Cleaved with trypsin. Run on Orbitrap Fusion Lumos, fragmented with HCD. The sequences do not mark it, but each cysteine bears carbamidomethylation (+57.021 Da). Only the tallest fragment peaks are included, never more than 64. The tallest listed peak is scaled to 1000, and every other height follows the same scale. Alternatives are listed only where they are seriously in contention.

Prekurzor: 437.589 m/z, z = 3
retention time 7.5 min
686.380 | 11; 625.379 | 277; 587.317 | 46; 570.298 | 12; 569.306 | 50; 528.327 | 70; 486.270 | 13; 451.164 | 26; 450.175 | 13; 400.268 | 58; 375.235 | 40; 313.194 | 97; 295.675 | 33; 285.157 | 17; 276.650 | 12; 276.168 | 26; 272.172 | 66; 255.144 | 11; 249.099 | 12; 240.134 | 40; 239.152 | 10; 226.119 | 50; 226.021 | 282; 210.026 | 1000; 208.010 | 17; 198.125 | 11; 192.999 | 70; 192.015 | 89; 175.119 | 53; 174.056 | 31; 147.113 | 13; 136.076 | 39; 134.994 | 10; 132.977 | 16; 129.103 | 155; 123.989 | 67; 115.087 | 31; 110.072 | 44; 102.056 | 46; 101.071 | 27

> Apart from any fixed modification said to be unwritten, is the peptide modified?
Negative.

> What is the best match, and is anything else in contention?
  KQQTTVPQKPR | 0.99

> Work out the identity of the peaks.
101.07 immonium Q; 175.12 y1; 239.15 b2-H2O; 240.13 b2-NH3; 255.14 y2-NH3; 272.17 y2; 285.16 b5-H2O^2+; 313.19 y5^2+; 400.27 y3; 486.27 b4; 528.33 y4; 569.31 b5-H2O; 587.32 b5; 625.38 y5; 686.38 b6

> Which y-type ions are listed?
y1, y2, y3, y4 and y5.

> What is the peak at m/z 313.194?
The m/z 313.194 peak is y5^2+, meaning the last 5 residues (PQKPR), charge 2+.